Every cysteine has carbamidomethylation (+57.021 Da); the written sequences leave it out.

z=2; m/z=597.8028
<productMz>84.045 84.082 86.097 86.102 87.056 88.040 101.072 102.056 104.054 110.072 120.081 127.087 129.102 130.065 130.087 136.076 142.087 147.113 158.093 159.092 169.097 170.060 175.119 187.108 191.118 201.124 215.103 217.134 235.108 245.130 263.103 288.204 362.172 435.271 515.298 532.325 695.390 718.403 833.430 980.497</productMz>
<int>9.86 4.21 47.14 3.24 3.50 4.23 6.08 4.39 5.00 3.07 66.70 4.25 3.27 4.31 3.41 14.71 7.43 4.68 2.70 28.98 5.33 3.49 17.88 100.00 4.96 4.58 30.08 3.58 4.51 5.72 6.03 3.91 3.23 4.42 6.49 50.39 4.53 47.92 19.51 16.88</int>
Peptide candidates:
1. DVFDWPFIR: 99%
PTMs: none
Chemical formula: C59H79N13O14
Theoretical neutral mass: 1193.5869 Da
Precursor mass error: +3.4 ppm
Explained intensity: 82%
Bonds covered: 7 of 8
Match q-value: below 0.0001
Precursor neutral mass: 1193.591 Da
Ions assigned: a2 = 187.11 | F immonium = 120.08 | y4 = 532.33 | y5 = 718.40 | L/I immonium = 86.10 | b2 = 215.10 | W immonium = 159.09 | y6 = 833.43 | y1 = 175.12 | y7 = 980.50 | y4-NH3 = 515.30 | internal-FD = 263.10 | internal-PF = 245.13 | internal-FD-CO = 235.11 | y3 = 435.27 | a1 = 88.04 | y2 = 288.20 | internal-PF-CO = 217.13 | b3 = 362.17 | y1-NH3 = 158.09

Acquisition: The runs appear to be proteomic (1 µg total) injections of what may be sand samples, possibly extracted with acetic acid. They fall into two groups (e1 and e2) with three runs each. Digest: trypsin. Which fragmentation method? HCD.